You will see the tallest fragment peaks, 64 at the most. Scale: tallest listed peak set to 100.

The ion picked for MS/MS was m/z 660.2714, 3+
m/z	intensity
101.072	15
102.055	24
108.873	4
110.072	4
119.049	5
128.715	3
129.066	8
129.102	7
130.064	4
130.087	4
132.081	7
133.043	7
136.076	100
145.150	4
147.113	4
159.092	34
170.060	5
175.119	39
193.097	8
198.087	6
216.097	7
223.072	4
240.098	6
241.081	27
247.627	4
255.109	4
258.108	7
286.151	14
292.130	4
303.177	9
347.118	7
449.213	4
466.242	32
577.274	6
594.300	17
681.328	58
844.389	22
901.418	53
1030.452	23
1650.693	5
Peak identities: [(175.119, "y1 +R"), (303.177, "y2 +Q"), (466.242, "y3 +Y"), (594.300, "y4 +Q"), (681.328, "y5 +S"), (844.389, "y6 +Y"), (901.418, "y7 +G"), (1030.452, "y8 +E"), (347.118, "b2 +WC[Carbamidomethyl]"), (286.151, "y2-NH3"), (449.213, "y3-NH3"), (577.274, "y4-NH3"), (198.087, "int SQ-H2O"), (216.097, "int SQ"), (240.098, "int QE-H2O"), (258.108, "int QE"), (292.130, "int QY"), (101.072, "imm(Q)"), (102.055, "imm(E)"), (133.043, "imm(C(cam))"), (136.076, "imm(Y)"), (159.092, "imm(W)")]
Proposed peptide: WC[Carbamidomethyl]NSGSQEEGYSQYQR - 99%
Modifications: carbamidomethylation on C2
Formula: C82H115N25O31S
Error: +0.6 ppm
Bonds covered: 9 of 15
Taxon: Homo sapiens

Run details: The sample was taken from Homo sapiens. Conditions of this sample: strain: primary human umbilical vein endothelial cells (HUVEC); material: cells; extract: nuclear protein fraction; treatment: untreated control; method: Q Exactive, data-dependent label-free. Enzymatic digestion was performed using trypsin. Fragment ions were generated by HCD.